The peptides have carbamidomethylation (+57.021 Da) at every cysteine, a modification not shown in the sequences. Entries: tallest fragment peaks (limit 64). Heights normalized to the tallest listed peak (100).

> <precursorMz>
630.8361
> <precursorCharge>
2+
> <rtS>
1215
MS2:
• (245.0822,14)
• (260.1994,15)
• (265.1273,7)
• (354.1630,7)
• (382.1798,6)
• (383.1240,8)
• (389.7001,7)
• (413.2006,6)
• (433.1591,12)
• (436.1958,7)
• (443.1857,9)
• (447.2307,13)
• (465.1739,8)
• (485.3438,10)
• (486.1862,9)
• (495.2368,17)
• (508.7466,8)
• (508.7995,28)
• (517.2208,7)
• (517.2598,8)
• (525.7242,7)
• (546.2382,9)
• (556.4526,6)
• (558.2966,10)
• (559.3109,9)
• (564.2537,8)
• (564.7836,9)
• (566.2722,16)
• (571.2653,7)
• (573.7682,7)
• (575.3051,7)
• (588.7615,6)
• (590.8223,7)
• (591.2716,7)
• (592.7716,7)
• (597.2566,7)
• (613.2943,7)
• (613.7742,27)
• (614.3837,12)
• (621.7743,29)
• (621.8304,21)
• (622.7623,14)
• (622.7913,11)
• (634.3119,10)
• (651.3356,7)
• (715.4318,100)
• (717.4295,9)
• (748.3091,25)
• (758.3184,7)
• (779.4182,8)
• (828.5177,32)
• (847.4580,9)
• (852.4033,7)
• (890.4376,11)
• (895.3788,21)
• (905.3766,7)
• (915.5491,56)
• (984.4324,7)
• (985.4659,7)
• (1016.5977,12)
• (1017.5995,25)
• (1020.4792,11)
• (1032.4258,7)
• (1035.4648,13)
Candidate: DETSITELKPK
Match confidence: 99%
Mods: none
Bonds covered: 6 of 10
Residues whose order the peaks leave open: D1-E2, L8-K11
Annotated peaks: 485.3438 -> y(4); 614.3837 -> y(5); 715.4318 -> y(6); 828.5177 -> y(7); 915.5491 -> y(8); 1016.5977 -> y(9); 508.7995 -> y(9)++; 433.1591 -> b(4); 546.2382 -> b(5); 758.3184 -> b(7)-H2O; 621.8304 -> p-H2O++

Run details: organism=Flavobacterium sp. F52. Sample details: strain: DSM2064 (UW101); material: whole cells; medium: minimal A medium with xyloglucan. Proteolysis: trypsin. Mass spectrometer used: Orbitrap Fusion.